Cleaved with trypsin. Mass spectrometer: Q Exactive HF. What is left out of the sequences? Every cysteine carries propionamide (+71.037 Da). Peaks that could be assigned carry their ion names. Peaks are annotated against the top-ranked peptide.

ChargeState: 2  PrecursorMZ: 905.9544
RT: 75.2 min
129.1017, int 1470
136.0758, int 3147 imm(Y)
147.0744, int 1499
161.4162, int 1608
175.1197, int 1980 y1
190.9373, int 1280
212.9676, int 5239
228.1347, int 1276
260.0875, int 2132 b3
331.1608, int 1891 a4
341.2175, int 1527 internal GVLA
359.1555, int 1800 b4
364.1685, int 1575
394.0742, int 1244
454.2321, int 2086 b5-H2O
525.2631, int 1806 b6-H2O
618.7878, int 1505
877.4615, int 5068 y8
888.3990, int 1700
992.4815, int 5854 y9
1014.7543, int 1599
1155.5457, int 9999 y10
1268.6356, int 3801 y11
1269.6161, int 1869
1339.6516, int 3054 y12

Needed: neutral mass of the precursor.
Using (m/z − 1.00728) × 2, the mass is 1809.894 Da.

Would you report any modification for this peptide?
Affirmative: deamidation on N9.

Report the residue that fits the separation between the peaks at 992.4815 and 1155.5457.
Observed 163.0642, residue mass 163.0633, matched to tyrosine (Y).

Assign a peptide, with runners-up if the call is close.
SDGVLALYN(deam)GLSASLCR
Assignment confidence: 0.99

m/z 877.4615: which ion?
The peak at m/z 877.4615 is y8: the last 8 residues (GLSASLCR), charge 1+.

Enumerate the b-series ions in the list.
b3 and b4.

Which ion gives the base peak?
The ion at m/z 1155.5457 is y10, corresponding to the last 10 residues (YNGLSASLCR), charge 1+.

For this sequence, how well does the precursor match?
The m/z calculates to 905.9538, so the error is +0.6 ppm.